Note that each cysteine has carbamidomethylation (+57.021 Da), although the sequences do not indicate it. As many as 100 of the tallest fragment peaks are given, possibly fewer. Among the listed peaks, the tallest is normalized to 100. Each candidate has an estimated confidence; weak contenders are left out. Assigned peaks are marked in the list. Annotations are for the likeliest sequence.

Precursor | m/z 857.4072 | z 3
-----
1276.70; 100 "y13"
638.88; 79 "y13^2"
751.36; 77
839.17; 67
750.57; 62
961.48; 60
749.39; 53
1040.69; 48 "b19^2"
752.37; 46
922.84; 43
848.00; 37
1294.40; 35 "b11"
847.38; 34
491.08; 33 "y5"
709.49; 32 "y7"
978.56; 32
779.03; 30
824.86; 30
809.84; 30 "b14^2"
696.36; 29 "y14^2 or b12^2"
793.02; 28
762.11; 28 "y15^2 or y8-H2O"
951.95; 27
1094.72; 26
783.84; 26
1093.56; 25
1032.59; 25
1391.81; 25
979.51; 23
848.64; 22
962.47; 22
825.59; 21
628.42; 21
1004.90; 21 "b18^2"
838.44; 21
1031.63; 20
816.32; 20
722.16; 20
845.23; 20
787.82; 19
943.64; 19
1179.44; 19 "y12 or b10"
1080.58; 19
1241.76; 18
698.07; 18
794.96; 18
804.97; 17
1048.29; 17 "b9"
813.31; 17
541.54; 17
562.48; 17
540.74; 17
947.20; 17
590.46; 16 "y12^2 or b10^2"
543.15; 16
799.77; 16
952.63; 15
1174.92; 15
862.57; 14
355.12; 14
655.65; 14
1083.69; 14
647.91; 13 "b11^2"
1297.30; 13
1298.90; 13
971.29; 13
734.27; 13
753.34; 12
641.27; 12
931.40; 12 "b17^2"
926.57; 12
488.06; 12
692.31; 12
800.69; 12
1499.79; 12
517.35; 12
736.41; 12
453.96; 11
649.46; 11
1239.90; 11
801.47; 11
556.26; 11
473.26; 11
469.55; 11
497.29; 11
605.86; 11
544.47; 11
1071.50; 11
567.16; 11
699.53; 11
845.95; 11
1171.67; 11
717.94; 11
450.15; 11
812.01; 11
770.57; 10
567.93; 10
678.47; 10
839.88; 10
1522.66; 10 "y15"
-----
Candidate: QVHVQNVGWMDPVQDGAFAGTEGK [very high, 99%]
Matched intensity: 24%
Bond coverage: 6 of 23
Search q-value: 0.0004
Protein's organism: Acetobacterium wieringae
Observed mass: 2569.200 Da
Cleavage: one end was not made by the enzyme

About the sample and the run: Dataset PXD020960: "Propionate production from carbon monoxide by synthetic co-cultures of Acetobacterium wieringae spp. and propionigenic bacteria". Species in the dataset: Acetobacterium wieringae and Anaerotignum neopropionicum DSM 3847. Proteins were cut into peptides with trypsin. Peptides were fragmented with CID and the spectra were recorded on LTQ Orbitrap. Fragments were measured at unit resolution, so match them within 0.5 m/z.